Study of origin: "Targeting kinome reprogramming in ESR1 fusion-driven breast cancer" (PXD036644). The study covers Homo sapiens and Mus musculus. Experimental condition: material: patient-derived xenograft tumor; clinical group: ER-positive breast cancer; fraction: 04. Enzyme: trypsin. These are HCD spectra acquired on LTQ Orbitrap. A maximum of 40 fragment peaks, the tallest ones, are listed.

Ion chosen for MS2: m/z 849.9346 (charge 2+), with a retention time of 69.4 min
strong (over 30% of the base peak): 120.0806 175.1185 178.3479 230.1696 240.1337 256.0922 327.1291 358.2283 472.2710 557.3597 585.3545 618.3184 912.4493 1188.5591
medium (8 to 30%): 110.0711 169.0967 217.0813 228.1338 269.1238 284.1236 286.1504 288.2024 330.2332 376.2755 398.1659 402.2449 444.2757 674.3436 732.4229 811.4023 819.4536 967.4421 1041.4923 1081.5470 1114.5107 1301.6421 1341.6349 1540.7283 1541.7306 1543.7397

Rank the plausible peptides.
{"(tmt)-QNLFSFDSEVQR": "confident, 99%"}

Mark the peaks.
[(230.1696, "intact tag"), (618.3184, "y5"), (175.1185, "y1"), (472.2710, "b2"), (585.3545, "b3"), (358.2283, "b1"), (120.0806, "imm(F)"), (557.3597, "a3"), (1081.5470, "b7"), (732.4229, "b4"), (402.2449, "y3"), (819.4536, "b5"), (286.1504, "y2-NH3"), (330.2332, "a1"), (1114.5107, "y9"), (1341.6349, "y11"), (444.2757, "a2"), (967.4421, "y8"), (228.1338, "internal NL"), (217.0813, "internal SE")]

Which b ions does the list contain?
b1, b2, b3, b4, b5 and b7.